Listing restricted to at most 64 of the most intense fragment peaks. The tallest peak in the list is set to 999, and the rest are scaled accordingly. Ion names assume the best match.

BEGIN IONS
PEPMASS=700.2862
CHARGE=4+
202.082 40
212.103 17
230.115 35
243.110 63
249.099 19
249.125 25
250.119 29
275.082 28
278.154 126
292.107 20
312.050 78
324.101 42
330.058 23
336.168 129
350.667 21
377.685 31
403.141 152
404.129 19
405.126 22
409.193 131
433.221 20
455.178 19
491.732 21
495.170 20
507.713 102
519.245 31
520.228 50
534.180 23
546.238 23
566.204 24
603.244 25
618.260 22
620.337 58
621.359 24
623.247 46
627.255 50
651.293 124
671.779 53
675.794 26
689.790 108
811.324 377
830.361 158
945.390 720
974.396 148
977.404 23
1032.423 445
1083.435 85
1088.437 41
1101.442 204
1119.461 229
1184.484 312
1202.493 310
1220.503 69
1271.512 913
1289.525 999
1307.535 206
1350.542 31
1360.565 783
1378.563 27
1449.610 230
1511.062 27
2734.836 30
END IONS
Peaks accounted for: b11-H2O = 1289.53 | b12-H2O = 1360.57 | b7 = 945.39 | b8 = 1032.42 | y6 = 811.32 | b10-H2O = 1202.49 | b13 = 1449.61 | b9 = 1119.46 | b11 = 1307.54 | b9-H2O = 1101.44 | b6 = 830.36 | int. C(cam)NQ = 403.14 | y7 = 974.40 | y3 = 409.19 | y2 = 278.15 | y5 = 651.29 | b12++ = 689.79 | b8-H2O++ = 507.71 | b10 = 1220.50 | int. NQ = 243.11 | y4-NH3 = 520.23 | int. YC(cam) = 324.10 | y8 = 1088.44 | int. SN = 202.08 | int. SAA = 230.12 | y4-H2O = 519.25 | int. C(cam)N = 275.08 | b12 = 1378.56 | a2 = 249.13 | int. YC(cam)NQ = 566.20 | int. C(cam)NQM = 534.18 | b3 = 433.22 | int. SAA-H2O = 212.10
Top candidate: FERQ(deam)HMDSSTSAASSSNYC(cam)NQMMK
Estimated confidence: tentative, 55%
Not ruled out: FER(cit)QHMDSSTSAASSSNYC(cam)NQMMK, tentative, 40%
The peaks do not settle the modification site.
Source protein: Ribonuclease pancreatic (RNASE1, P61823)
Location: 34-57

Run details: The sample was sourced from Homo sapiens. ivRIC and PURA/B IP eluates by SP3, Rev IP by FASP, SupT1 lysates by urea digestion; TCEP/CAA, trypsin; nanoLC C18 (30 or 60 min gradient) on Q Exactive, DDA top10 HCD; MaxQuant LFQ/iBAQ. Conditions of this sample: strain: SupT1; material: virion RNA interactome capture eluate (oligo(dT) capture of purified viral particles). Digestion enzyme: trypsin. Data acquired on Q Exactive. Processing: isotope clusters collapsed and converted to charge 1; other peaks left as measured.